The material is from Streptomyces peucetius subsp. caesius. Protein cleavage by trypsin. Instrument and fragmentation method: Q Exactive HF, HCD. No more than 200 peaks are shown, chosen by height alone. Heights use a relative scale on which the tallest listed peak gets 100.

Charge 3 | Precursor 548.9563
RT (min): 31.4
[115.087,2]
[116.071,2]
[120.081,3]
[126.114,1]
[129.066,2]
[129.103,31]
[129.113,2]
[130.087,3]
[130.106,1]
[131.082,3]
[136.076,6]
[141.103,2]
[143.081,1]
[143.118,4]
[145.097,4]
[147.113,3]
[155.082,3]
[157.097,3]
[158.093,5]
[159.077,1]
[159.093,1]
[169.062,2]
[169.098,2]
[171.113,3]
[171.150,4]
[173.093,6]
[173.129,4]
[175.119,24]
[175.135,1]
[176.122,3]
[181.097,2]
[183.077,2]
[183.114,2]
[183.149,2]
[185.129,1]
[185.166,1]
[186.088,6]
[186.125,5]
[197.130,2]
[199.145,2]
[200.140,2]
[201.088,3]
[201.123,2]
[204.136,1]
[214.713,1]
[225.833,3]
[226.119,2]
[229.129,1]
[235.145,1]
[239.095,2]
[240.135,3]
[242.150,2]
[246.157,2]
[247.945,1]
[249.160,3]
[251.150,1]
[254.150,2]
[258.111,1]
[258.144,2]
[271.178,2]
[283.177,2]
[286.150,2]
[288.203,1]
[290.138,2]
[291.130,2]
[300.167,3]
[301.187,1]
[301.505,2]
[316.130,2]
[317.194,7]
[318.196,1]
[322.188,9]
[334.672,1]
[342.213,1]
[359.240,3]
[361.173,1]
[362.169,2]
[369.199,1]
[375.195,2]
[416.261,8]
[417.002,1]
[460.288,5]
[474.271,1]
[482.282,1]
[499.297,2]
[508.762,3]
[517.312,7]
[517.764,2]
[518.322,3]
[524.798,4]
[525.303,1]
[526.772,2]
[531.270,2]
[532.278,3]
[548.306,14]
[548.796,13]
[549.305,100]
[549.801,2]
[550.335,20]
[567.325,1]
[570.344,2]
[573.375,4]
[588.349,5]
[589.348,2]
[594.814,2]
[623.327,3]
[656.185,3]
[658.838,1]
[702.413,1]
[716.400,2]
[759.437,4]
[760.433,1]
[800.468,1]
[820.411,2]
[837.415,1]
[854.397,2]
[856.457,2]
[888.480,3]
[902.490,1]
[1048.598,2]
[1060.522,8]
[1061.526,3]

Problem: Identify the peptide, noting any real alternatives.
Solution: GVTAAGKGDEGELTAIR
Conf.: confident

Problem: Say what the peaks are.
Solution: y1 = 175.119; y2 = 288.203; y3 = 359.240; y4 = 460.288; y5 = 573.375; y6 = 702.413; y7 = 759.437; y8 = 888.480; y10 = 1060.522; y11(2+) = 594.814; y12(2+) = 623.327; y13(2+) = 658.838; b2 = 157.097; b3 = 258.144; y1-NH3 = 158.093; y2-NH3 = 271.178; y3-NH3 = 342.213; b3-H2O = 240.135; b7-H2O = 567.325; a2 = 129.103; imm R = 129.113; a2+i = 130.106; y1+i = 176.122; y7+i = 760.433; y10+i = 1061.526

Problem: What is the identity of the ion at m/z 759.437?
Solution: The ion observed at m/z 759.437 is y7. It represents the last 7 residues (GELTAIR), charge 1+.